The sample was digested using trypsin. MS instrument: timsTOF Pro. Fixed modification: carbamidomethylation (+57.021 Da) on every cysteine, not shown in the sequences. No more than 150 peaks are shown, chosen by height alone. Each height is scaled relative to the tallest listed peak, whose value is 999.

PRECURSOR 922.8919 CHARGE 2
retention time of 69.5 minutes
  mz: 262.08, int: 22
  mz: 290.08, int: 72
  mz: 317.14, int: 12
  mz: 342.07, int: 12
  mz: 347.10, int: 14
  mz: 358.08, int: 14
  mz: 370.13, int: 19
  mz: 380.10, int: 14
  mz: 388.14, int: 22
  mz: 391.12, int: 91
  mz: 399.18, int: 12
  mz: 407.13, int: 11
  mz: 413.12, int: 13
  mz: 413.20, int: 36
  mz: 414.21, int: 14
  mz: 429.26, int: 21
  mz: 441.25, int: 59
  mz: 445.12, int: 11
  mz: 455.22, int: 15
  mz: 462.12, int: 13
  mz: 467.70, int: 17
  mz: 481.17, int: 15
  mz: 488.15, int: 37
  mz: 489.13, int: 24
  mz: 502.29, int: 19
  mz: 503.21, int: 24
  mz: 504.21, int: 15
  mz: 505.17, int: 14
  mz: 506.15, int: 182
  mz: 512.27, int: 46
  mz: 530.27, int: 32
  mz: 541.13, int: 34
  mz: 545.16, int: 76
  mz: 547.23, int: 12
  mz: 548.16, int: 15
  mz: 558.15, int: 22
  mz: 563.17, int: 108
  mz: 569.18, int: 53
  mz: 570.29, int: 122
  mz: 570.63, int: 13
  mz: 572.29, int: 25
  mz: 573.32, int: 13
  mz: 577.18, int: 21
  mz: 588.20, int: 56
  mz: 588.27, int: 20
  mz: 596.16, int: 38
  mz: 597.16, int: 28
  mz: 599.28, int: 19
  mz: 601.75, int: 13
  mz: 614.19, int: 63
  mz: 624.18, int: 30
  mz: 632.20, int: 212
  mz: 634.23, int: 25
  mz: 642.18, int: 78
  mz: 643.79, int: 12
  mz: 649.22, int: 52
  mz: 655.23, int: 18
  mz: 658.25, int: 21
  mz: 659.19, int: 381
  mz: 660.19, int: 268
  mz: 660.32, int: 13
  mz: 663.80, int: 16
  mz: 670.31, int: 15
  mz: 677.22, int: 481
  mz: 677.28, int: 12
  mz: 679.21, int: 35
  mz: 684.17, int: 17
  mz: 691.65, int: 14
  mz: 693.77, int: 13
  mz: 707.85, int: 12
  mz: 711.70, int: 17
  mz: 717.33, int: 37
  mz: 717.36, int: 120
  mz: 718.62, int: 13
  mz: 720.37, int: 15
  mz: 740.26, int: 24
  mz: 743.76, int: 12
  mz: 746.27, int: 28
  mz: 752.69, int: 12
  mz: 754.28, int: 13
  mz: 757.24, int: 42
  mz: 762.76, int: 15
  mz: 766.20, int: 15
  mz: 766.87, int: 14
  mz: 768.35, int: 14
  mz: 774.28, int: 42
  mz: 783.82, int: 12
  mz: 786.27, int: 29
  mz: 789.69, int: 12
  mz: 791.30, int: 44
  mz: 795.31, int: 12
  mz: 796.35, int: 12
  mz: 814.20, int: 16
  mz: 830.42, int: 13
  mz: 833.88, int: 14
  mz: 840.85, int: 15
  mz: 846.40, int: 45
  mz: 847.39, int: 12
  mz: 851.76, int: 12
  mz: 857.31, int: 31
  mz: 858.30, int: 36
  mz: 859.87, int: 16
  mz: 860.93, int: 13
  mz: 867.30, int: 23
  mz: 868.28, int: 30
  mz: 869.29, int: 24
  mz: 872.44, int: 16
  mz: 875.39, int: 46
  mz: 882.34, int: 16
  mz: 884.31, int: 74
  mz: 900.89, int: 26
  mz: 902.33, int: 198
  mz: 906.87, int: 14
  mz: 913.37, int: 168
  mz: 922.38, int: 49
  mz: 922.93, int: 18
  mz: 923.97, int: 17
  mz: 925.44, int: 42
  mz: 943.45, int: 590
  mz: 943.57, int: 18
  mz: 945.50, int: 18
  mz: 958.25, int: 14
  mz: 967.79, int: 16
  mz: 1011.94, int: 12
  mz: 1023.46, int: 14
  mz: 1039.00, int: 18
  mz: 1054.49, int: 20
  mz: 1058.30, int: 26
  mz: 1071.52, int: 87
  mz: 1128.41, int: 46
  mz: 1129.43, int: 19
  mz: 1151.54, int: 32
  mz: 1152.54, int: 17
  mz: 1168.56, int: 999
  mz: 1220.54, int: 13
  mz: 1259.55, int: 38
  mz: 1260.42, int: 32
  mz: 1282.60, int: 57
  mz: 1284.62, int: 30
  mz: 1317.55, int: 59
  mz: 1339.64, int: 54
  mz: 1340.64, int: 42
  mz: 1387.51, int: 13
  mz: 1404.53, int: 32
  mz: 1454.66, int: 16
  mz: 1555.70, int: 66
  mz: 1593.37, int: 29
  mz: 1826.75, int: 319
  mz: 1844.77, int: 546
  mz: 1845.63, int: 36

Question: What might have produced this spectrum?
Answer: CETDGNPQPEFEFFK (confidence 99%)

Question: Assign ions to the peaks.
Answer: 441.25 (y3) | 570.29 (y4) | 717.36 (y5) | 846.40 (y6) | 943.45 (y7) | 1071.52 (y8) | 1168.56 (y9) | 1282.60 (y10) | 1339.64 (y11) | 670.31 (y11++) | 1454.66 (y12) | 1555.70 (y13) | 290.08 (b2) | 391.12 (b3) | 506.15 (b4) | 563.17 (b5) | 677.22 (b6) | 774.28 (b7) | 902.33 (b8) | 1128.41 (b10) | 1404.53 (b12) | 925.44 (y7-H2O) | 1054.49 (y8-NH3) | 1151.54 (y9-NH3) | 833.88 (y14-H2O++) | 488.15 (b4-H2O) | 545.16 (b5-H2O) | 659.19 (b6-H2O) | 757.24 (b7-NH3) | 884.31 (b8-H2O) | 1387.51 (b12-NH3) | 262.08 (a2) | 649.22 (a6) | 1844.77 (precursor) | 388.14 (int TDGN) | 503.21 (int PEFE) | 599.28 (int PQPEF) | 504.21 (int PEFE isotope) | 1152.54 (y9-NH3 isotope) | 1340.64 (y11 isotope)

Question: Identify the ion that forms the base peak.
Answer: The signal at m/z 1168.56 is annotated y9: the last 9 residues (PQPEFEFFK), charge 1+.

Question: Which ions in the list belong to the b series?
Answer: b2, b3, b4, b5, b6, b7, b8, b10 and b12.

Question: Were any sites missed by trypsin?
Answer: None present.

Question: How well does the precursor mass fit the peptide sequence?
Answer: Compared with the calculated m/z (922.8934), the error amounts to -1.7 ppm.